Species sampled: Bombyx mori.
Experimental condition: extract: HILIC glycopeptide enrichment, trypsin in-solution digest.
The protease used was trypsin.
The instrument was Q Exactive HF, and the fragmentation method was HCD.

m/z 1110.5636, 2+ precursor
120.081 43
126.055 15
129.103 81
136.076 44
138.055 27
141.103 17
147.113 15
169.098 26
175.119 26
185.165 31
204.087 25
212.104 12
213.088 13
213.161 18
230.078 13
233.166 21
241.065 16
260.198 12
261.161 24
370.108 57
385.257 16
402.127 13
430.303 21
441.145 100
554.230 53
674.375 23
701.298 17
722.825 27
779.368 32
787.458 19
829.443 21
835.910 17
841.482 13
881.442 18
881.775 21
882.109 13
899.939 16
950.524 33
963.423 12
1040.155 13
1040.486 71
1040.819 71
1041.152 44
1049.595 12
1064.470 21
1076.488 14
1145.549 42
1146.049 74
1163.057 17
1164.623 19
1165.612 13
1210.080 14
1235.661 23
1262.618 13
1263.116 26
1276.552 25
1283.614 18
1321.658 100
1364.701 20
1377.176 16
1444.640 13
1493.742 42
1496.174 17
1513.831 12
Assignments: 147.113 -> y1 +K | 260.198 -> y2 +I | 430.303 -> y4 +GI | 674.375 -> y6 +ED | 787.458 -> y7 +I | 950.524 -> y8 +Y | 1049.595 -> y9 +V | 1164.623 -> y10 +D | 1235.661 -> y11 +A | 1364.701 -> y12 +E | 1493.742 -> y13 +E | 213.161 -> b2 +IV | 129.103 -> y1-H2O | 185.165 -> a2 | 136.076 -> imm Y
Likeliest peptide: IVNDDGIEEADVYIEDGIIK
Confidence: almost certain
Not ruled out: -
Modifications: none | Molecular formula: C97H154N22O37 | Calculated mass: 2219.0845 Da | Mass error: +12.7 ppm | Bonds covered: 12 of 19 | Neutral mass: 2219.113 Da | Residues the ladder does not order: I1-V2, N3-I7, E15-D16, G17-I18